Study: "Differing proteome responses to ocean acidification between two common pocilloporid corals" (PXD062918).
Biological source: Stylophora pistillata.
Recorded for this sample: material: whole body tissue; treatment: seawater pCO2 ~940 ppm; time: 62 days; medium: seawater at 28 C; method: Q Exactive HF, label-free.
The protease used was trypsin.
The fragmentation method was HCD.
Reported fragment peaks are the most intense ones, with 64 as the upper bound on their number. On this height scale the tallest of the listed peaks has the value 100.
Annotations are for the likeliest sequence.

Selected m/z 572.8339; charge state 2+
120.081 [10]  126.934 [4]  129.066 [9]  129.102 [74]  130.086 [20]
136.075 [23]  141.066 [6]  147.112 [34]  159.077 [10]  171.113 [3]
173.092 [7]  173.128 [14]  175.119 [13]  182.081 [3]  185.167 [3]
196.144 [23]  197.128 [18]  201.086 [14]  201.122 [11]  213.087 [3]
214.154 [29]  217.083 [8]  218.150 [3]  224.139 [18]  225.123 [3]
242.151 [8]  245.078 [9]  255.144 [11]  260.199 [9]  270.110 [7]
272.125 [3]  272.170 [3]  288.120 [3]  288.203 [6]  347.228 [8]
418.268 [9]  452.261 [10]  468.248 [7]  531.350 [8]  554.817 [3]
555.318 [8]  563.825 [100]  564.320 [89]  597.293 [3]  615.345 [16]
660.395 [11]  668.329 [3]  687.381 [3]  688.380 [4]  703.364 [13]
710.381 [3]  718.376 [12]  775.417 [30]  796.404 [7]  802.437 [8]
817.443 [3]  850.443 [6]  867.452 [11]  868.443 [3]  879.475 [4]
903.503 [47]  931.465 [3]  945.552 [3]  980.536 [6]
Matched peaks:
ion	m/z
precursor-H2O++	563.83
precursor-NH3++	564.32
y1-H2O	129.10
y8	903.50
y1	147.11
y7	775.42
a2	214.15
y1-NH3	130.09
b2-H2O	224.14
int(SL-CO)	173.13
y6	660.40
b8-H2O	867.45
int(SL)	201.12
y8++	452.26
int(AS)	159.08
int(DE)	245.08
y4	418.27
y2	260.20
int(DE-CO)	217.08
b2	242.15
y3	347.23
y5	531.35
b4-NH3	468.25
b9-H2O	980.54
int(AS-H2O)	141.07
b6-NH3	710.38
b2-NH3	225.12
b8-NH3	868.44
b5-NH3	597.29
Plausible peptides:
1. QLKDEIASLK - 0.99
Modifications: none; Molecular formula: C50H89N13O17; Calculated mass: 1143.6499 Da; Bonds covered: 8 of 9; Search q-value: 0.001; Precursor neutral mass: 1143.653 Da